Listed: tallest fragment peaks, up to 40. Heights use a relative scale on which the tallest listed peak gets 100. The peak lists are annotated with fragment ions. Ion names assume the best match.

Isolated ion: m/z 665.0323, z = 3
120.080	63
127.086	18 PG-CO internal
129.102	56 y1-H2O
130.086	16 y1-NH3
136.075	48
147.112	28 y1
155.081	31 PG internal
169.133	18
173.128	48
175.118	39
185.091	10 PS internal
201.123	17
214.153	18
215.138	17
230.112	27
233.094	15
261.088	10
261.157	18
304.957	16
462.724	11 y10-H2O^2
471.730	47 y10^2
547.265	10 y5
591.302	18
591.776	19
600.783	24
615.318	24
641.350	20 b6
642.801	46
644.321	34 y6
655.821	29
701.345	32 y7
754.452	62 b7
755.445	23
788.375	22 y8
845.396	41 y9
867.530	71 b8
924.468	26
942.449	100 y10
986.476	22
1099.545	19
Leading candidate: KLQAEALLLAPGSGPPSSEK (confidence 0.99)
Mods: none | Elemental formula: C88H149N23O29 | Calculated mass: 1992.0892 Da | Matched intensity: 50% | Source protein: ATP-dependent DNA helicase DDX11 (Ddx11, Q6AXC6) | Organism: Mus musculus | Order not shown by the fragments: K1-A6, L9-A10, P16-E19

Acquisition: The sample was prepared from Mus musculus. Experimental condition: material: male germ cells; fraction: fraction 3. The digestion used trypsin. Acquisition: HCD on Q Exactive HF.